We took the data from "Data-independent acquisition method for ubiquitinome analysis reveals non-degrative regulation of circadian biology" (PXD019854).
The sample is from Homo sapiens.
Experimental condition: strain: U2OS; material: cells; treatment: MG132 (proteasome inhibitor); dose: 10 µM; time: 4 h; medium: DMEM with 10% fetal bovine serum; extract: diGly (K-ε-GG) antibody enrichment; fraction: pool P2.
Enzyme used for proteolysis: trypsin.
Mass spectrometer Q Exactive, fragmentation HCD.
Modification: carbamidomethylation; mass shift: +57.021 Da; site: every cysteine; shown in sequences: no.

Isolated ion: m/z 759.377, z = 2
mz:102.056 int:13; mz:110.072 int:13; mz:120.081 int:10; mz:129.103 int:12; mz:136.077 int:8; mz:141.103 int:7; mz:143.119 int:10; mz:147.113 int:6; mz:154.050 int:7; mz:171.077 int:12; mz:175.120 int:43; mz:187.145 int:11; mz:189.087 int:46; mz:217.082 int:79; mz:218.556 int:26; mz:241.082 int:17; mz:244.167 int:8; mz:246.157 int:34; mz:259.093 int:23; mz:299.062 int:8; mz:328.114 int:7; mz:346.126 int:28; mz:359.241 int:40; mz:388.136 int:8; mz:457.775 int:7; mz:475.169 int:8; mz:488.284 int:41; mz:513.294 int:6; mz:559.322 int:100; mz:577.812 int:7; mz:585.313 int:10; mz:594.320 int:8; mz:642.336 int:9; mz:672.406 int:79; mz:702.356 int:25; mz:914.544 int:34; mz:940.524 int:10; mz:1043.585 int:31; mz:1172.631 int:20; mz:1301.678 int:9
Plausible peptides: {"SEEEEK(+114.04)LAELAR": 0.99}
Elemental formula: C62H104N18O26
Explained intensity: 78%
Backbone bonds with an ion: 10 of 11
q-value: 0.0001
Order not shown by the fragments: S1-E2
Annotation: imm. E (102.06), y1 (175.12), a2 (189.09), b2 (217.08), internal EE-H2O (241.08), y2 (246.16), internal EE (259.09), b3-H2O (328.11), b3 (346.13), y3 (359.24), internal EEE (388.14), y7²⁺ (457.78), b4 (475.17), y4 (488.28), y8-H2O²⁺ (513.29), y5 (559.32), y9-H2O²⁺ (577.81), y10-H2O²⁺ (642.34), y6 (672.41), y7 (914.54), y8 (1043.59), y9 (1172.63), y10 (1301.68)